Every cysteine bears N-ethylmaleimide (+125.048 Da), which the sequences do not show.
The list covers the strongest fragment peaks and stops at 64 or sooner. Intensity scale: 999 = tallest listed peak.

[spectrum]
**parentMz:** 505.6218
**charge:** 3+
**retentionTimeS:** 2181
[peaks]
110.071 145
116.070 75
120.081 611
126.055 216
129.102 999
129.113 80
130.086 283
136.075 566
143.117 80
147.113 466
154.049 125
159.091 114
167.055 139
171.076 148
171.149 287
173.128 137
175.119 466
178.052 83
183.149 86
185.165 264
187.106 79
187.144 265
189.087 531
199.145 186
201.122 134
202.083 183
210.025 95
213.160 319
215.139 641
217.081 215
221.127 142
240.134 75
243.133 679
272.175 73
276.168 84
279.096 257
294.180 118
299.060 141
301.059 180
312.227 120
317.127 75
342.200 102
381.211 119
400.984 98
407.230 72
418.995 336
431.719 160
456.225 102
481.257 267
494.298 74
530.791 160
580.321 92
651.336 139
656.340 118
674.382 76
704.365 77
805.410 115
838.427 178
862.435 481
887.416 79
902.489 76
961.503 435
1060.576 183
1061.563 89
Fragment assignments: 175.119 (y1), 704.365 (y6), 805.410 (y7), 862.435 (y8), 431.719 (y8^2+), 961.503 (y9), 481.257 (y9^2+), 1060.576 (y10), 530.791 (y10^2+), 580.321 (y11^2+), 243.133 (b2), 215.139 (a2), 312.227 (int IVV), 342.200 (int EIV), 129.113 (immonium R)
Best hit: IEIVVVGTGNKTER - 0.99
PTMs: none
Chemical formula: C65H115N19O22
Error: -1.9 ppm
Taxon: Rattus norvegicus
Precursor neutral mass: 1513.844 Da

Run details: The sample comes from Rattus norvegicus. Protein cleavage by trypsin. The peptides were measured on Q Exactive HF.